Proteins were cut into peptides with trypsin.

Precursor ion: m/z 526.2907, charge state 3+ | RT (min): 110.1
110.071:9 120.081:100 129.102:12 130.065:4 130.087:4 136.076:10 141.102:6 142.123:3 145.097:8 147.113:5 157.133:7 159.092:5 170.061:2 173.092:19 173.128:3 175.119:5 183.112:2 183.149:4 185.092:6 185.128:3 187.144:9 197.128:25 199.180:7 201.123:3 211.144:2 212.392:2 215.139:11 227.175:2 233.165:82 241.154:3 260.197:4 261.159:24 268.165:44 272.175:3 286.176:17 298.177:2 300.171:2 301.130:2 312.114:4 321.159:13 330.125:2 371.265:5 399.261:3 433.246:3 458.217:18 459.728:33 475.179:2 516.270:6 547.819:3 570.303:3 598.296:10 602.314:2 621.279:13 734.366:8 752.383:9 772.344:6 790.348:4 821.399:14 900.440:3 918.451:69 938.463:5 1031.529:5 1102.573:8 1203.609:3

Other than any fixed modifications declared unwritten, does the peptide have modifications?
Yes, it is modified: propionamide on C12.

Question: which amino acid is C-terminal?
Residue: lysine (K).

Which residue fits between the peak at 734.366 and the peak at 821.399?
The difference is 87.033, which corresponds to serine (S), residue mass 87.032.

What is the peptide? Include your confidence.
FIITALPSIYHC[Propionamide]K, fairly confident, 90%

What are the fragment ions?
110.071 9 imm(H)
120.081 100 imm(F)
129.102 12 y1-H2O
130.065 4 ?
130.087 4 y1-NH3
136.076 10 imm(Y)
141.102 6 ?
142.123 3 ?
145.097 8 TA-CO internal
147.113 5 y1
157.133 7 AL-CO internal
159.092 5 ?
170.061 2 ?
173.092 19 TA internal
173.128 3 SI-CO internal
175.119 5 ?
183.112 2 SI-H2O internal
183.149 4 LP-CO internal
185.092 6 PS internal
185.128 3 AL internal
187.144 9 IT-CO internal
197.128 25 IT-H2O internal
199.180 7 II-CO internal
201.123 3 SI internal
211.144 2 LP internal
212.392 2 ?
215.139 11 IT internal
227.175 2 II internal
233.165 82 a2
241.154 3 ?
260.197 4 ?
261.159 24 b2
268.165 44 ITA-H2O internal
272.175 3 ?
286.176 17 ITA internal
298.177 2 LPS internal
300.171 2 ?
301.130 2 YH internal
312.114 4 HC[Propionamide] internal
321.159 13 y2
330.125 2 ?
371.265 5 ?
399.261 3 IITA internal
433.246 3 ?
458.217 18 y3
459.728 33 y7²⁺
475.179 2 YHC[Propionamide] internal
516.270 6 y8²⁺
547.819 3 ?
570.303 3 ?
598.296 10 PSIYH internal
602.314 2 y10²⁺
621.279 13 y4
734.366 8 y5
752.383 9 ?
772.344 6 PSIYHC[Propionamide] internal
790.348 4 ?
821.399 14 y6
900.440 3 y7-H2O
918.451 69 y7
938.463 5 ?
1031.529 5 y8
1102.573 8 y9
1203.609 3 y10

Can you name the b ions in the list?
b2.

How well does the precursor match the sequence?
The calculated m/z is 526.2901, so the error is +1.2 ppm.